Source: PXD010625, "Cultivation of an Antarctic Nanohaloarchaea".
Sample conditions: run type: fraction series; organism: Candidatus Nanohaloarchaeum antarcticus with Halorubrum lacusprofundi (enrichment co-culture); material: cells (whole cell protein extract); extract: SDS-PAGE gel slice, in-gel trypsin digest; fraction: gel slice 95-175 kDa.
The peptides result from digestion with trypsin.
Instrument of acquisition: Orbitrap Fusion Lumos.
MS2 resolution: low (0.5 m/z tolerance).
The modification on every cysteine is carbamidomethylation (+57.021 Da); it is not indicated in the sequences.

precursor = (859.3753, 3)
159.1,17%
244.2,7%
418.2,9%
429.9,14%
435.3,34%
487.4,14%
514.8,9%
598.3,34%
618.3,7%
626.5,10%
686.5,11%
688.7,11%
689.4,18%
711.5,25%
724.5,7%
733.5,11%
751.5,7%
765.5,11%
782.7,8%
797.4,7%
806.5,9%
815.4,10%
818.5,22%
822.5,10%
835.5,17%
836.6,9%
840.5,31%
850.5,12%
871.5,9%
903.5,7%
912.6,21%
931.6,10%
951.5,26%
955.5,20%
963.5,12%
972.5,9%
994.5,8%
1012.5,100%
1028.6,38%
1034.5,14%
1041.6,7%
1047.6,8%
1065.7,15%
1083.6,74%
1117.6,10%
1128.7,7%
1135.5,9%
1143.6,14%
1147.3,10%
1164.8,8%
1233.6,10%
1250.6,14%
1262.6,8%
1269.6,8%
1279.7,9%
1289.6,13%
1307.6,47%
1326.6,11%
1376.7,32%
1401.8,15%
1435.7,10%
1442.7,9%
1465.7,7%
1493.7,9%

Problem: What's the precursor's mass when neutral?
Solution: Applying (m/z − 1.00728) × 3 yields 2575.104 Da.

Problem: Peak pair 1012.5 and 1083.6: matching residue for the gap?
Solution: The residue mass of alanine (A) is 71.0, which matches the gap of 71.1.

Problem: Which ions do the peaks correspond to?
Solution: 435.3 y3 | 598.3 y4 | 711.5 y5 | 840.5 y6 | 955.5 y7 | 1012.5 y8 | 1083.6 y9 | 1269.6 y10 | 1326.6 y11 | 963.5 b8 | 1034.5 b9 | 1135.5 b10 | 1250.6 b11 | 1307.6 b12 | 1493.7 b13 | 782.7 b14++ | 822.5 y6-H2O | 994.5 y8-H2O | 931.6 y16-H2O++ | 1289.6 b12-H2O | 1465.7 a13 | 159.1 imm W

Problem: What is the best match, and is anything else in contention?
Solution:
1. ANYNYAHEATDGWAGDELYPYR [near certain]

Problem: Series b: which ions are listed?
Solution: b8, b9, b10, b11, b12, b13 and b14.